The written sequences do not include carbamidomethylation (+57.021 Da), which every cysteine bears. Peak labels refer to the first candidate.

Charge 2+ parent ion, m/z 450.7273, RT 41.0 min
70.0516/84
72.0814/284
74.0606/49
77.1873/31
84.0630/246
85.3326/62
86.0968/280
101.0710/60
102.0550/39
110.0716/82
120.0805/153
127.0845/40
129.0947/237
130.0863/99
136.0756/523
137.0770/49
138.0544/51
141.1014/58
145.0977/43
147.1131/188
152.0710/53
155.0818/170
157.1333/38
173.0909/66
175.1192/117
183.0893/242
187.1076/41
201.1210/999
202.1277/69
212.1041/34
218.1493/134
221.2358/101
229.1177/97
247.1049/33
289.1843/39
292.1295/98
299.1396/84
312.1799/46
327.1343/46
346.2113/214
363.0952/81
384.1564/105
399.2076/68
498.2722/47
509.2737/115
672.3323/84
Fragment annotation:
y1 +K: 147.1131
y2 +A: 218.1493
y3 +A: 289.1843
y4 +G: 346.2113
y5 +Y: 509.2737
y6 +Y: 672.3323
b2 +DL: 229.1177
y1-17: 130.0863
a2: 201.1210
int. YGA: 292.1295
int. YY-28: 299.1396
int. YY: 327.1343
int. YYG: 384.1564
immonium L/I: 86.0968
immonium Y: 136.0756
immonium Y+i: 137.0770
Possible identities:
1. DLYYGAAK - very high
Intensity explained: 54%
Taxon: Streptococcus pneumoniae
Measured neutral mass: 899.440 Da

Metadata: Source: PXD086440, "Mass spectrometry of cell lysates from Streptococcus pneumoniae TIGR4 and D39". The study's record names Streptococcus pneumoniae TIGR4 and Streptococcus pneumoniae D39. Recorded for this sample: strain: TIGR4; genotype: wild type; material: cell lysate; extract: size-exclusion fractions 4-5, >10 kDa, SDS-PAGE band. Peptides were produced with trypsin as the protease. The mass spectrometer used for acquisition was Q Exactive HF.